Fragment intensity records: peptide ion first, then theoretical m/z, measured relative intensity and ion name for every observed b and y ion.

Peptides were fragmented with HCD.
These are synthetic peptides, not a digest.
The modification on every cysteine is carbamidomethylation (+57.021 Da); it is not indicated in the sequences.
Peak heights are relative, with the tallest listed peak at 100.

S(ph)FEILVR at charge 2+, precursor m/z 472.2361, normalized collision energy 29
<peaks>
175.119: 13 [y1]
274.187: 13 [y2]
315.074: 3 [b2]
387.271: 37 [y3]
444.117: 4 [b3]
500.355: 100 [y4]
629.398: 57 [y5]
776.466: 15 [y6]
</peaks>

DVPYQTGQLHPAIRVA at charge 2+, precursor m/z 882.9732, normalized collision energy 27
<peaks>
215.103: 1 [b2]
312.155: 2 [b3]
345.224: 5 [y3]
458.309: 2 [y4]
529.346: 2 [y5]
581.838: 2 [y11^2]
603.277: 1 [b5]
626.398: 35 [y6]
645.867: 5 [y12^2]
727.399: 2 [y13^2]
763.457: 14 [y7]
775.926: 100 [y14^2]
788.915: 2 [b14^2]
825.460: 9 [y15^2]
838.449: 3 [b15^2]
876.541: 5 [y8]
889.405: 1 [b8]
1002.489: 3 [b9]
1004.600: 2 [y9]
1061.621: 7 [y10]
1139.548: 7 [b10]
1162.669: 8 [y11]
1290.728: 3 [y12]
</peaks>

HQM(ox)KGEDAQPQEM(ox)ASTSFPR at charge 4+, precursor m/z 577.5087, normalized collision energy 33
<peaks>
175.119: 8 [y1]
266.125: 12 [b2]
272.172: 23 [y2]
364.163: 6 [b6^2]
380.170: 2 [b10^3]
413.160: 7 [b3]
419.240: 24 [y3]
421.677: 13 [b7^2]
422.856: 7 [b11^3]
456.716: 3 [y8^2]
457.195: 16 [b8^2]
465.870: 12 [b12^3]
506.272: 62 [y4]
521.225: 100 [b9^2]
541.255: 10 [b4]
569.751: 19 [b10^2]
598.277: 2 [b5]
607.320: 77 [y5]
633.780: 44 [b11^2]
694.352: 98 [y6]
698.302: 44 [b12^2]
727.319: 9 [b6]
765.389: 86 [y7]
771.819: 9 [b13^2]
807.338: 3 [b14^2]
842.346: 6 [b7]
912.424: 15 [y8]
1041.467: 41 [y9]
</peaks>

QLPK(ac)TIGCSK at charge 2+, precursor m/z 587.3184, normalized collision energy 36
<peaks>
147.113: 43 [y1]
234.145: 22 [y2]
242.150: 28 [b2]
394.175: 16 [y3]
451.197: 51 [y4]
466.747: 100 [y8^2]
564.281: 31 [y5]
665.329: 75 [y6]
835.434: 37 [y7]
932.487: 91 [y8]
</peaks>

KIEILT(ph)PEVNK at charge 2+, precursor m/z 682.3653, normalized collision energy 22
<peaks>
147.113: 12 [y1]
242.186: 17 [b2]
261.156: 30 [y2]
360.224: 18 [y3]
371.229: 15 [b3]
484.313: 21 [b4]
586.320: 100 [y5]
597.397: 43 [b5]
618.318: 10 [y10^2]
767.333: 32 [y6]
880.418: 24 [y7]
993.502: 21 [y8]
1004.506: 16 [b8]
1103.575: 23 [b9]
1122.544: 35 [y9]
1217.618: 7 [b10]
1235.628: 29 [y10]
</peaks>

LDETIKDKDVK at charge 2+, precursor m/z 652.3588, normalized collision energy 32
<peaks>
147.113: 48 [y1]
229.118: 30 [b2]
246.181: 100 [y2]
358.161: 18 [b3]
459.209: 19 [b4]
473.782: 11 [y8^2]
489.303: 12 [y4]
538.303: 30 [y9^2]
595.817: 16 [y10^2]
604.330: 11 [y5]
732.425: 25 [y6]
815.415: 13 [b7]
845.509: 13 [y7]
946.557: 14 [y8]
1058.536: 45 [b9]
1157.605: 17 [b10]
</peaks>

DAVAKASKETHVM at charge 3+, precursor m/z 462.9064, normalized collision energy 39
<peaks>
150.058: 45 [y1]
187.071: 100 [b2]
249.127: 35 [y2]
286.140: 31 [b3]
357.177: 5 [b4]
372.689: 2 [y6^2]
386.186: 26 [y3]
416.205: 7 [y7^2]
450.743: 2 [b9^2]
451.724: 6 [y8^2]
487.233: 17 [y4]
515.771: 24 [y9^2]
551.290: 27 [y10^2]
556.309: 9 [b6]
569.796: 7 [b11^2]
600.824: 8 [y11^2]
616.276: 12 [y5]
744.371: 8 [y6]
831.403: 20 [y7]
902.440: 31 [y8]
1030.535: 4 [y9]
1101.572: 2 [y10]
</peaks>

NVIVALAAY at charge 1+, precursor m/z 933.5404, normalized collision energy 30
<peaks>
214.119: 68 [b2]
327.203: 100 [b3]
426.271: 64 [b4]
497.308: 72 [b5]
610.392: 33 [b6]
681.429: 17 [b7]
</peaks>

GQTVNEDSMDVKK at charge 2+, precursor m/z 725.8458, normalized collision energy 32
<peaks>
147.113: 16 [y1]
186.087: 57 [b2]
275.208: 23 [y2]
287.135: 39 [b3]
374.276: 21 [y3]
386.203: 1 [b4]
489.303: 11 [y4]
533.248: 9 [y9^2]
582.782: 4 [y10^2]
620.344: 6 [y5]
633.306: 17 [y11^2]
707.376: 25 [y6]
822.403: 26 [y7]
951.445: 23 [y8]
1065.488: 100 [y9]
1164.557: 34 [y10]
1265.604: 36 [y11]
</peaks>

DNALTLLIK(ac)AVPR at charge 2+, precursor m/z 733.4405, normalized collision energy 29
<peaks>
175.119: 4 [y1]
230.077: 36 [b2]
272.172: 66 [y2]
301.114: 72 [b3]
371.240: 28 [y3]
414.198: 15 [b4]
442.277: 25 [y4]
515.246: 5 [b5]
612.383: 40 [y5]
628.330: 11 [b6]
725.467: 57 [y6]
741.414: 5 [b7]
838.551: 61 [y7]
854.498: 4 [b8]
951.635: 46 [y8]
1052.683: 100 [y9]
1165.767: 23 [y10]
</peaks>

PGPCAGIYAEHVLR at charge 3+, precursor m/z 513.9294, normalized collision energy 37
<peaks>
155.081: 32 [b2]
175.119: 39 [y1]
262.669: 37 [y4^2]
288.203: 31 [y2]
362.709: 12 [y6^2]
387.271: 50 [y3]
412.165: 16 [b4]
444.240: 18 [y7^2]
483.202: 14 [b5]
524.330: 85 [y4]
529.293: 9 [y9^2]
540.224: 47 [b6]
564.812: 8 [y10^2]
644.827: 6 [y11^2]
653.308: 23 [b7]
653.373: 36 [y5]
693.353: 2 [y12^2]
721.864: 2 [y13^2]
724.410: 90 [y6]
816.371: 14 [b8]
887.473: 100 [y7]
1000.557: 10 [y8]
1016.451: 3 [b10]
1057.579: 46 [y9]
1128.616: 26 [y10]
1288.647: 12 [y11]
</peaks>

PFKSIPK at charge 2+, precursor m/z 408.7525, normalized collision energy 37
<peaks>
147.113: 30 [y1]
244.166: 100 [y2]
245.128: 13 [b2]
357.250: 3 [y3]
373.223: 8 [b3]
444.282: 8 [y4]
460.255: 17 [b4]
572.377: 11 [y5]
719.445: 9 [y6]
</peaks>